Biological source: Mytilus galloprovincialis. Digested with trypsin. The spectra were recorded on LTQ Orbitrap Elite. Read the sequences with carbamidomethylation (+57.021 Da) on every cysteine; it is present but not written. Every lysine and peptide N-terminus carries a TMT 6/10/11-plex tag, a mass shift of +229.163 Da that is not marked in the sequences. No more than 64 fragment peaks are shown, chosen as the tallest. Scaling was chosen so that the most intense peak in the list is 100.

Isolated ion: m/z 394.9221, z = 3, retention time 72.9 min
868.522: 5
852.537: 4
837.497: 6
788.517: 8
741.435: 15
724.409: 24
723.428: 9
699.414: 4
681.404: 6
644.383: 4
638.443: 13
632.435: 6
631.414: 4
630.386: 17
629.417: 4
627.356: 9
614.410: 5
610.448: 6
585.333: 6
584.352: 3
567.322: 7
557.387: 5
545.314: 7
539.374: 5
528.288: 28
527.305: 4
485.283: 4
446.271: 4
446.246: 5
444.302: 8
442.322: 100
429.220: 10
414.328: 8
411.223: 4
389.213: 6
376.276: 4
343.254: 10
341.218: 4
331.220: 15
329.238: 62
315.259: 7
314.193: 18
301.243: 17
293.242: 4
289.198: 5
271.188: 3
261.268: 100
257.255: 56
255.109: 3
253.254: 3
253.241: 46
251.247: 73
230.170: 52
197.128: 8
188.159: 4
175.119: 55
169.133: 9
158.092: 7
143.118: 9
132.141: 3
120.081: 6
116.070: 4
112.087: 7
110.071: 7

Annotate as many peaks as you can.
{"442.322": "b2", "329.238": "b1", "175.119": "y1", "230.170": "tag ion", "528.288": "y4-NH3", "724.409": "y6-NH3", "314.193": "y2-NH3", "301.243": "a1", "331.220": "y2", "741.435": "y6", "638.443": "b4", "429.220": "y3-NH3", "627.356": "y5-NH3", "169.133": "int. PV-CO", "723.428": "y6-H2O", "414.328": "a2", "197.128": "int. PV", "545.314": "y4", "158.092": "y1-NH3", "112.087": "imm R-NH3", "567.322": "int. PVVDR", "610.448": "a4", "837.497": "y7-NH3", "539.374": "b3", "446.246": "y3", "527.305": "y4-H2O", "411.223": "int. PVVD", "852.537": "b6", "644.383": "y5"}

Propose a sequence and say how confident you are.
VIPVVDRR
ID confidence: confident
Not ruled out: none found

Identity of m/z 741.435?
Ion y6 is the peak at m/z 741.435: the last 6 residues (PVVDRR), charge 1+.